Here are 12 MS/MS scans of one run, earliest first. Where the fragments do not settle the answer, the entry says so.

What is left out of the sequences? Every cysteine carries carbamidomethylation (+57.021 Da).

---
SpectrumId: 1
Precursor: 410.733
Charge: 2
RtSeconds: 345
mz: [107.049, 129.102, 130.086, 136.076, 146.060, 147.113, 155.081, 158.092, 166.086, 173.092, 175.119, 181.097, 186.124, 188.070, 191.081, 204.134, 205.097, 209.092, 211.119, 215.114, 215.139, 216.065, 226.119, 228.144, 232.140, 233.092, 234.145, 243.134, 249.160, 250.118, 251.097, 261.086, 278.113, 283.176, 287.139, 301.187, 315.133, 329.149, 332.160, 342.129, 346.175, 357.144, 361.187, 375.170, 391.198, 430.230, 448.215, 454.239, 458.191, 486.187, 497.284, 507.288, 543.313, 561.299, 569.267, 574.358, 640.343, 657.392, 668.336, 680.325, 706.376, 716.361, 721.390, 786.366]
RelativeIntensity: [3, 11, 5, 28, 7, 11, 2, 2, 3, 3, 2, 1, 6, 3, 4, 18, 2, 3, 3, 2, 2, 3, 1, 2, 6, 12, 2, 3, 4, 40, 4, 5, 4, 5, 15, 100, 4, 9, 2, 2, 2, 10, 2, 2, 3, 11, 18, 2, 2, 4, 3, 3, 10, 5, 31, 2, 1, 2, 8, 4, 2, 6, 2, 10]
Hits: not identified

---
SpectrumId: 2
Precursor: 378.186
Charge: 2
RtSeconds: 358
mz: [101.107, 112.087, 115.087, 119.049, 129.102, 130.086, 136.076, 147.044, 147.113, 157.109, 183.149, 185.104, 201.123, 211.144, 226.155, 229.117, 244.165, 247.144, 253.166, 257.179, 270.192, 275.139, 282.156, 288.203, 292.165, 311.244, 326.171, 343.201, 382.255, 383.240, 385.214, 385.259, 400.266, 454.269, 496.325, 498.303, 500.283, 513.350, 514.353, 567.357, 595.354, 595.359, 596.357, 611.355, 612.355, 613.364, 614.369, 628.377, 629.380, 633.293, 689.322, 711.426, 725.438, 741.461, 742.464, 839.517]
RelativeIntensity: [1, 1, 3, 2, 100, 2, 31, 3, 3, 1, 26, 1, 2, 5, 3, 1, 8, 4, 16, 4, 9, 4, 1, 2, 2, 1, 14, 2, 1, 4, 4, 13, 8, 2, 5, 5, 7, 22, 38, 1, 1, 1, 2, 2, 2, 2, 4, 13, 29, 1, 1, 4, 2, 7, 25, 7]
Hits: unidentified

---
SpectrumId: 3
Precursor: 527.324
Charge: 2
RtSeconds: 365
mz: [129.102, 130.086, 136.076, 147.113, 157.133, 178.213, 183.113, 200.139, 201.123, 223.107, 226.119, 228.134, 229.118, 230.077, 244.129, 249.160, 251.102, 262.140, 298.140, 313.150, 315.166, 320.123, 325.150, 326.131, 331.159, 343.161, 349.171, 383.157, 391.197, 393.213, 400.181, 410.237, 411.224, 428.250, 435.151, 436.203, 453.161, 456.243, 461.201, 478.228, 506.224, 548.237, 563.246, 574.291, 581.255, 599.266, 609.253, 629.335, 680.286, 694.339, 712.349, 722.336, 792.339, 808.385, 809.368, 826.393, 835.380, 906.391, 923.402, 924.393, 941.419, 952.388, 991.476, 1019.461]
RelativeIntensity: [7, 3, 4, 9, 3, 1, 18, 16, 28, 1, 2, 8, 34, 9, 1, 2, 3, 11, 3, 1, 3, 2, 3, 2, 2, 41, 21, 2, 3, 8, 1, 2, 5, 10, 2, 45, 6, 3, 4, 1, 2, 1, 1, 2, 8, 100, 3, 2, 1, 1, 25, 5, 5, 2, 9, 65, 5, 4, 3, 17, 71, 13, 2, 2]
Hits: none found

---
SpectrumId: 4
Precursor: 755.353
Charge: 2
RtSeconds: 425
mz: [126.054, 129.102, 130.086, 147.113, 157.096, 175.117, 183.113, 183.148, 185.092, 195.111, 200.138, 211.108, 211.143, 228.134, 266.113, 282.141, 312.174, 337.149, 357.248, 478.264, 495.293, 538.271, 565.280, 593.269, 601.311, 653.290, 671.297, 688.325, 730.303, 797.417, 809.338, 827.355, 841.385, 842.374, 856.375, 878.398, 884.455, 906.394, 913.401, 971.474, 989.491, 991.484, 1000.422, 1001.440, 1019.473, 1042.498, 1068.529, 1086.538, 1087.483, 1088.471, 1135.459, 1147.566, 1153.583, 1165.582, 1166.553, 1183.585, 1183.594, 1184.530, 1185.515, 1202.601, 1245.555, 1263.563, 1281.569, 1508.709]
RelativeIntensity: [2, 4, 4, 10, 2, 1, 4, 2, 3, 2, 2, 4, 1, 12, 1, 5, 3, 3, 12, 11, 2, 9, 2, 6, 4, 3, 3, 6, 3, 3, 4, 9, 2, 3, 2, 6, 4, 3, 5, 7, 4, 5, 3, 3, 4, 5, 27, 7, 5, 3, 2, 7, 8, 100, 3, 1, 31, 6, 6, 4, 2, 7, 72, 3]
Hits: unidentified

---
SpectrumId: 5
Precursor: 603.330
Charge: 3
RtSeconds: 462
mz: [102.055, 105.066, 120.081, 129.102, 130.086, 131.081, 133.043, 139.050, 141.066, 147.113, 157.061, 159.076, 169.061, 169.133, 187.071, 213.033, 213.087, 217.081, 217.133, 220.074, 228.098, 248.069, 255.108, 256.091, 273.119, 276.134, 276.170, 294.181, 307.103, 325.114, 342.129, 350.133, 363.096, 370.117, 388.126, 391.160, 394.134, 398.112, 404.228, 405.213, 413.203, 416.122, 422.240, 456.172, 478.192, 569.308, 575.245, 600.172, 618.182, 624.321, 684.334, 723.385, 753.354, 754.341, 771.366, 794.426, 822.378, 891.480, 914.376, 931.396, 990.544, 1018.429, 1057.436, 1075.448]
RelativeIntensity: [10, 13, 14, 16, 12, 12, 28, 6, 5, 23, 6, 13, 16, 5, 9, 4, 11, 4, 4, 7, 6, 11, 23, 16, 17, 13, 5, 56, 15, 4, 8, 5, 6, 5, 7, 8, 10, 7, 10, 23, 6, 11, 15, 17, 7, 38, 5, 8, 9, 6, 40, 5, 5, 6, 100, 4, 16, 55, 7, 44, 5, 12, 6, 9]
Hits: not identified

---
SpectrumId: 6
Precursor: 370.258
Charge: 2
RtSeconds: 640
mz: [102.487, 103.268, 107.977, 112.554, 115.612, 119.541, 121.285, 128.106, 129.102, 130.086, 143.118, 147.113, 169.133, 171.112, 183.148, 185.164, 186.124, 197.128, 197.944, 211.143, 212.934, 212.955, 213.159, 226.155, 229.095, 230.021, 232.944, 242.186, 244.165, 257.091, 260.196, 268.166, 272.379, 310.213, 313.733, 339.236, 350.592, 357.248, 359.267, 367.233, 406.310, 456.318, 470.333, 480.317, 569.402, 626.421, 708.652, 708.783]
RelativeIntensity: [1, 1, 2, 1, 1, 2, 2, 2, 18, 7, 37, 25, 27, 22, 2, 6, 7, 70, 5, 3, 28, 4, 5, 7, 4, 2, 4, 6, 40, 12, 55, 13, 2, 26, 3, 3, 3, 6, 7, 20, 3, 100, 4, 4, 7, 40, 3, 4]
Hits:
  IGIPVIK, probability 0.95
Intensity explained: 76%
Backbone bonds with an ion: 6 of 6
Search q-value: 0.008
Peak labels: 129.102: y1-H2O; 130.086: y1-NH3; 143.118: a2; 147.113: y1; 169.133: internal-PV-CO; 171.112: b2; 183.148: internal-IP-CO; 185.164: internal-VI-CO; 197.128: internal-PV; 211.143: internal-IP; 213.159: internal-VI; 242.186: y2-H2O; 260.196: y2; 268.166: internal-GIP; 310.213: internal-IPV; 359.267: y3; 367.233: internal-GIPV; 456.318: y4; 480.317: b5; 569.402: y5; 626.421: y6

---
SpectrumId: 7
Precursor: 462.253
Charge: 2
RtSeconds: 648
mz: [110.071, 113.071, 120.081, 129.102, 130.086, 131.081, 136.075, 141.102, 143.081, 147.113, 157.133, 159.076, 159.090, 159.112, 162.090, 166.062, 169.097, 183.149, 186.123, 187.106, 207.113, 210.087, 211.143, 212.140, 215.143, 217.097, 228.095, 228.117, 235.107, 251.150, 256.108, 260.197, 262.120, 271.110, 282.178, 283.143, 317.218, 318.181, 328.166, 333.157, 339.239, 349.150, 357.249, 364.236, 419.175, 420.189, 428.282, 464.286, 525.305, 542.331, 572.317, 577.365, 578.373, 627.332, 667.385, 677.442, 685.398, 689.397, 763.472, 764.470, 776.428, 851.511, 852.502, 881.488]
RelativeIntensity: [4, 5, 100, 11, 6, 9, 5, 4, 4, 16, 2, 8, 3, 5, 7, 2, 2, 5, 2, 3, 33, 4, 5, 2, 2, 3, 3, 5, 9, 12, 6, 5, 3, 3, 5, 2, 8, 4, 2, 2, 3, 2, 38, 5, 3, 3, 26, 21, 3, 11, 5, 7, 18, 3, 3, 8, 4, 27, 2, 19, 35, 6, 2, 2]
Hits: unassigned

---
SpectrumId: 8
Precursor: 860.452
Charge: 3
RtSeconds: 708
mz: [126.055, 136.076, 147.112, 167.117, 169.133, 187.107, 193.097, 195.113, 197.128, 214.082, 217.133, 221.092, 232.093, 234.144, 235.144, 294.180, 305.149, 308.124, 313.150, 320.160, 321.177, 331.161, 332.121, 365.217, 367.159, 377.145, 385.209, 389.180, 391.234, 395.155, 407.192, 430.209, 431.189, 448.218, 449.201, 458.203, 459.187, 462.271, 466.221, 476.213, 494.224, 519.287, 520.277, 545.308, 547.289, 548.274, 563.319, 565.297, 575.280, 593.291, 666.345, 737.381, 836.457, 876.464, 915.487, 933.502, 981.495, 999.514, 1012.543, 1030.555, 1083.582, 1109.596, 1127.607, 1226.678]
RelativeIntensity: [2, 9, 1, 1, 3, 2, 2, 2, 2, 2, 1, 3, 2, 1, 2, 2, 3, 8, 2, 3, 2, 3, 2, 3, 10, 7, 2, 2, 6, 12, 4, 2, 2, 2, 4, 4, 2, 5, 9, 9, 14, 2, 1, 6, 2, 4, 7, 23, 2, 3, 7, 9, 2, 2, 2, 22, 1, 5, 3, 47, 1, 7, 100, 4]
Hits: no peptide assigned

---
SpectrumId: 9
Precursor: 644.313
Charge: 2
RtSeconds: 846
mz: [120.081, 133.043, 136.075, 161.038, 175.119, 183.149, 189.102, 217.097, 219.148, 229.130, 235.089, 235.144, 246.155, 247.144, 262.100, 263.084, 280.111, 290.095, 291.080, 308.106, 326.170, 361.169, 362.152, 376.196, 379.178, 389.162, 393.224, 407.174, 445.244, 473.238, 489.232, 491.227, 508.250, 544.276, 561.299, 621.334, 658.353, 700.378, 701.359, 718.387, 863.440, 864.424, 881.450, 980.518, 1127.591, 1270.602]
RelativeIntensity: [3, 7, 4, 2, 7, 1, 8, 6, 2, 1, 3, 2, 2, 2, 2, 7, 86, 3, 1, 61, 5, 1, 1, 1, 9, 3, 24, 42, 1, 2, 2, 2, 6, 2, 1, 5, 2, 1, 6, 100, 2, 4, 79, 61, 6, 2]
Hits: unassigned

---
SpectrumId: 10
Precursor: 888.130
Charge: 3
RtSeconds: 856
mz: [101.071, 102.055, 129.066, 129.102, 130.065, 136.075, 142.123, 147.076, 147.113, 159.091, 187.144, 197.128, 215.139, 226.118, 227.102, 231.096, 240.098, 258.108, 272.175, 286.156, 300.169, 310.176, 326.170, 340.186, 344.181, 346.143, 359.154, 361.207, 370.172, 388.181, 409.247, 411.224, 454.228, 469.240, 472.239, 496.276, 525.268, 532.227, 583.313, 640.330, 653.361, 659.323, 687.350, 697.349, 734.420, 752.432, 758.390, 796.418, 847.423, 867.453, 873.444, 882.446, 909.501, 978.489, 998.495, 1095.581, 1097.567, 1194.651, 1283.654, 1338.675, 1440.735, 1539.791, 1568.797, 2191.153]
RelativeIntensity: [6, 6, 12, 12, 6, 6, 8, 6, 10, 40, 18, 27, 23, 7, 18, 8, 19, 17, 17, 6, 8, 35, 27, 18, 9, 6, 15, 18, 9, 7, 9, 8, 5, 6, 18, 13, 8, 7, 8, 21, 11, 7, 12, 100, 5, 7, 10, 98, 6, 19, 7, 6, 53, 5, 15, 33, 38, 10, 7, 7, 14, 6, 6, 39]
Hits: no reliable match

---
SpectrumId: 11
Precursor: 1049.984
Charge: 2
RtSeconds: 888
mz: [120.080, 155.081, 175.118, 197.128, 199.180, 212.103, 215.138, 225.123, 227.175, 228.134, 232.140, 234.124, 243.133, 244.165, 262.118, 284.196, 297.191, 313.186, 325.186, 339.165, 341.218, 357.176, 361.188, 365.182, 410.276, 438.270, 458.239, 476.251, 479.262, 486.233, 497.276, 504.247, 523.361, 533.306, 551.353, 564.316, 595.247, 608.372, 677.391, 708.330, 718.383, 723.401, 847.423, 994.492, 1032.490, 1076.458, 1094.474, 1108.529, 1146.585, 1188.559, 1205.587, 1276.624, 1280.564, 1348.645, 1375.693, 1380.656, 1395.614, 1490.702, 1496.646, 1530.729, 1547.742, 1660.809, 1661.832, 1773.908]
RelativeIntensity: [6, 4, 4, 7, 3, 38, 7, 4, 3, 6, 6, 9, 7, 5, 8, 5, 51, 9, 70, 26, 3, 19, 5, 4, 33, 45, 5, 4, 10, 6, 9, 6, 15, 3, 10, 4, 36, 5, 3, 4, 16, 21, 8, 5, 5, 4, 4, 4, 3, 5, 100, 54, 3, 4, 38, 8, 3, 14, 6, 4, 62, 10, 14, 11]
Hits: not identified

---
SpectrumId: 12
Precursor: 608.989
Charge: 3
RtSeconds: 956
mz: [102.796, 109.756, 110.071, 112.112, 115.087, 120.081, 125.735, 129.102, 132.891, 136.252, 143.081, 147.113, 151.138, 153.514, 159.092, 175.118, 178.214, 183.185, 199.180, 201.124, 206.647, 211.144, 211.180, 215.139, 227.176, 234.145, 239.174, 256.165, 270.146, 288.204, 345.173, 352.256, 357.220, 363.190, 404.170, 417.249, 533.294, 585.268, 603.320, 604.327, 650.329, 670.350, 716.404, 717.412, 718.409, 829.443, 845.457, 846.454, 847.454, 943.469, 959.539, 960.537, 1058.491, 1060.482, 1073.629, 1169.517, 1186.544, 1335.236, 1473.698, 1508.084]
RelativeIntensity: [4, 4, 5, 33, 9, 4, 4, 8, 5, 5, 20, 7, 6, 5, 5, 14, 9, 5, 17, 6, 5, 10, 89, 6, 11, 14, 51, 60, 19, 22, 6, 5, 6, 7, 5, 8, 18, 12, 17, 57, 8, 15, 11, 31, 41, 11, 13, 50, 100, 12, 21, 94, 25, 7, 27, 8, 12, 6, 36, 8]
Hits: no confident match

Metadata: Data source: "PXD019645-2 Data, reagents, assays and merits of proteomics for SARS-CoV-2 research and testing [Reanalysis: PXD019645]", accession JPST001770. The sample was digested using trypsin. The instrument used was Orbitrap Fusion Lumos.